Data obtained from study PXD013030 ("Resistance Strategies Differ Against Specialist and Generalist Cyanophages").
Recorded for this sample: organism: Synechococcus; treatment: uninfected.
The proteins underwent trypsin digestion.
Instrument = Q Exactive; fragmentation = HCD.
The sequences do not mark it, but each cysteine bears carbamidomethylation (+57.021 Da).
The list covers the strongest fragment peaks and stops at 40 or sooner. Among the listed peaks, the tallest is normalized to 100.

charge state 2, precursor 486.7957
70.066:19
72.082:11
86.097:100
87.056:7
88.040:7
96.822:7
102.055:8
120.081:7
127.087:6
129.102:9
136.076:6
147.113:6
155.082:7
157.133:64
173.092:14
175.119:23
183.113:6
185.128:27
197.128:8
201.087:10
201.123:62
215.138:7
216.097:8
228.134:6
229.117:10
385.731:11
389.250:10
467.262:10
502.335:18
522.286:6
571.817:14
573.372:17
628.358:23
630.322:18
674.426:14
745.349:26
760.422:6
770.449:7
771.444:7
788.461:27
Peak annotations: y1 +R at 175.119 | y3 +TI at 389.250 | y4 +I at 502.335 | y5 +A at 573.372 | y6 +T at 674.426 | y7 +N at 788.461 | b2 +AL at 185.128 | y7-H2O at 770.449 | y7-H2O²⁺ at 385.731 | a2 at 157.133 | int. TA-H2O at 155.082 | int. TA at 173.092 | int. IT-H2O at 197.128 | int. IT at 215.138 | int. NT at 216.097 | int. LN at 228.134 | imm. L/I at 86.097 | imm. N at 87.056
Candidates, best first:
  ALNTAITIR (confidence 99%)
Modifications: none
Formula: C42H77N13O13
Calculated mass: 971.5764 Da
Matched intensity: 57%
Bond coverage: 6 of 8
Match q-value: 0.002
Specificity: one end was not made by the enzyme